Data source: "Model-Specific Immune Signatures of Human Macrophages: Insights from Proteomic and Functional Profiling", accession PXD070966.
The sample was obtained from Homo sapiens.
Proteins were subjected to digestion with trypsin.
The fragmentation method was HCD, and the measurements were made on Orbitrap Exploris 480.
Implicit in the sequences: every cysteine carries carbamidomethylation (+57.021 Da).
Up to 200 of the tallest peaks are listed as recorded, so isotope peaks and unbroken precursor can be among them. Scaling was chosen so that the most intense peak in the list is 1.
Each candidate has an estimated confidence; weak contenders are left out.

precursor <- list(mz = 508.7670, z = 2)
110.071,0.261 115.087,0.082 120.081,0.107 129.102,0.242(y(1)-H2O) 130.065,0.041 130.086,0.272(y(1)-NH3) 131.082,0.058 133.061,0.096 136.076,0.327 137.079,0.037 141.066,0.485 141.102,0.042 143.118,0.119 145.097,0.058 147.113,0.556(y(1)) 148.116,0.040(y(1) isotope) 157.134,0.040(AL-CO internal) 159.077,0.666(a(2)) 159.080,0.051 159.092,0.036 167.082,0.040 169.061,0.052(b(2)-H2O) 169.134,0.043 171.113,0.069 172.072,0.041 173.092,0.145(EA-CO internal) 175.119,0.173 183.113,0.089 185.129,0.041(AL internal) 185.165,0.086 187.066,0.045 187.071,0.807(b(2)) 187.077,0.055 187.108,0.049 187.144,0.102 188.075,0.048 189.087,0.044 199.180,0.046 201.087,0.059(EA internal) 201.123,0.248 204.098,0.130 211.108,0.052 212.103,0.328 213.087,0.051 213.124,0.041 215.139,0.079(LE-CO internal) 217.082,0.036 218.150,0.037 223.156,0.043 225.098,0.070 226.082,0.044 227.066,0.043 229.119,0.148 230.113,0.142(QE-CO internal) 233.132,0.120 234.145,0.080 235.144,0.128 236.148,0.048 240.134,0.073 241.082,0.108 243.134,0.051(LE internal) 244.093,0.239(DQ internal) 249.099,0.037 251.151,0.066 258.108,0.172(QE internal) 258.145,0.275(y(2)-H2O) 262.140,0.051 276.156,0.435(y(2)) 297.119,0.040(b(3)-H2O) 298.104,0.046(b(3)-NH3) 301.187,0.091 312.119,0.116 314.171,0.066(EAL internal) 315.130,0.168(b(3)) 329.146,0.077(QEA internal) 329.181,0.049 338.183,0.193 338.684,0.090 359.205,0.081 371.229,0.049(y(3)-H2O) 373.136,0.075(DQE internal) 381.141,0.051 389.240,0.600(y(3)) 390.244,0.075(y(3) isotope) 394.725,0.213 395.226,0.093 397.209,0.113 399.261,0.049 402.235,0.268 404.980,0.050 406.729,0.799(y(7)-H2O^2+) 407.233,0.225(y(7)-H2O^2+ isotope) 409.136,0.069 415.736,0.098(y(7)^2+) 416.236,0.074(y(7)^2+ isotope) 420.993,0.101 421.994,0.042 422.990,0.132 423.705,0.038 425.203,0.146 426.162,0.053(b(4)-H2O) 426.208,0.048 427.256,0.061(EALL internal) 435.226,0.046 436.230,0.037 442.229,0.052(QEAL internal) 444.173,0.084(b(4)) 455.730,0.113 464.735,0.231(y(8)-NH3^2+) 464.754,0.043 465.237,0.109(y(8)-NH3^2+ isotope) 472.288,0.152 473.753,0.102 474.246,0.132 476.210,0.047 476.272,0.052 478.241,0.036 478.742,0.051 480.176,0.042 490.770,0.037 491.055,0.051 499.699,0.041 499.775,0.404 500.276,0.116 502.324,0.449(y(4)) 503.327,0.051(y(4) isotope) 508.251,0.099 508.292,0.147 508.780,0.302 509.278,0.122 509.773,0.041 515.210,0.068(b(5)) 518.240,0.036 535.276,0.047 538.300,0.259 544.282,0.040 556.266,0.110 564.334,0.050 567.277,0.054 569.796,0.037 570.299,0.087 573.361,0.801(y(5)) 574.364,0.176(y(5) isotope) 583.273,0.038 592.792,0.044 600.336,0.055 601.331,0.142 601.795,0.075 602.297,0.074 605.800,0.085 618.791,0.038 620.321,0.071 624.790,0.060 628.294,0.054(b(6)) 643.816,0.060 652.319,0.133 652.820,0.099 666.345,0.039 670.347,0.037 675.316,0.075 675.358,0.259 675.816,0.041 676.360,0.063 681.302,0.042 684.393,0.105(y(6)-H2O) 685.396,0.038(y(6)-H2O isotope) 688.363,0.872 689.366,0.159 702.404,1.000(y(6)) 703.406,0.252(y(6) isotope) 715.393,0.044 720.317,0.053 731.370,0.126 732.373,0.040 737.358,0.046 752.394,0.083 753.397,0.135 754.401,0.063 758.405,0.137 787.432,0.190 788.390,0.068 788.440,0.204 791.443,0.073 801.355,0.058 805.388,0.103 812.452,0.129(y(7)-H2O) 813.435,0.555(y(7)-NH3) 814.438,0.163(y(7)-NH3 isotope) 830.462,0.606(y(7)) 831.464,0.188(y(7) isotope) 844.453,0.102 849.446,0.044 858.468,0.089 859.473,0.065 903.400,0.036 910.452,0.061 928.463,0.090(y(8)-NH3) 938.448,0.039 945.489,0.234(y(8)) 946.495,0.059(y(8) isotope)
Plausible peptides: {"ADQEALLEK": "very strong"}
Modified residues: none
Precursor error: +0.8 ppm
Cleavages seen: 8 of 8
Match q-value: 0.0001
Protein: Equilibrative nucleoside transporter 3 (SLC29A3, Q9BZD2)